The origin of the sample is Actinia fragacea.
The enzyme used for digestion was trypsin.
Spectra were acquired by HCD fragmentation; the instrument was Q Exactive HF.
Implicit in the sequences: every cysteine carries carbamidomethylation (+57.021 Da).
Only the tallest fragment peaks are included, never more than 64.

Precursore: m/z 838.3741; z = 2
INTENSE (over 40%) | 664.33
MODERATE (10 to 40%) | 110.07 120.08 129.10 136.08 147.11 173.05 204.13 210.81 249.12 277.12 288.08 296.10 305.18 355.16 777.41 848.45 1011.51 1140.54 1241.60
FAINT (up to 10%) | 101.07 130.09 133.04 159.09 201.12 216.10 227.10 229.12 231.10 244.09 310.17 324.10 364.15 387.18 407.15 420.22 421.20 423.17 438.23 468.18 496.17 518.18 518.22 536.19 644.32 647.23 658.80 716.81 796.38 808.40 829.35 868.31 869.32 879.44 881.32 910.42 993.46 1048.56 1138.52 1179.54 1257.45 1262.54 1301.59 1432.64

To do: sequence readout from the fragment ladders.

With m/z 838.3741 and charge 2+, the precursor has a neutral mass of 1674.734 Da.

The y ions, taken from the C-terminus, build up from water plus a proton (19.018):
y1 147.11: +128.09 = K
y2 310.17: +163.06 = Y
y3 438.23: +128.06 = Q
y5 664.33: +226.10 = tentatively E + P, order unknown
y6 777.41: +113.08 = L/I
y7 848.45: +71.04 = A
y8 1011.51: +163.06 = Y
y9 1140.54: +129.03 = E
y10 1241.60: +101.06 = T
Remaining mass between the last y ion and MH+: 434.14 = unidentified residues

b ladder from the N-terminus, baseline proton = 1.007:
b2 173.05: +172.04 = tentatively D + G, order unknown
b3 288.08: +115.03 = D
b5 536.19: +248.11 = tentatively F + T, order unknown

Given the precursor mass, the b ion at 288.08 and the y ion at 1241.60 break bonds that are 147.07 apart: F

Combined: <gap 172.04>DFTEYAL<gap 226.10>QYK. These steps give only the mass of each gap. Mass does not tell L from I, so L stands for either.

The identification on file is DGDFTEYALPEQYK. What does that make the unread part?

The gap of 172.04 is DG, calculated 172.048.
The gap of 226.10 is PE, calculated 226.095.
The peptide's calculated mass is 1674.741 Da.

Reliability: confident
Labelled peaks: 101.07 (imm Q), 120.08 (imm F), 129.10 (y1-H2O), 130.09 (y1-NH3), 136.08 (imm Y), 147.11 (y1), 173.05 (b2), 227.10 (int(PE)), 231.10 (int(TE)), 249.12 (int(FT)), 288.08 (b3), 310.17 (y2), 355.16 (int(PEQ)), 364.15 (int(DFT)), 420.22 (y3-H2O), 421.20 (y3-NH3), 438.23 (y3), 518.18 (b5-H2O), 518.22 (int(PEQY)), 536.19 (b5), 647.23 (b6-H2O), 664.33 (y5), 777.41 (y6), 848.45 (y7), 881.32 (b8-H2O), 1011.51 (y8), 1140.54 (y9), 1241.60 (y10)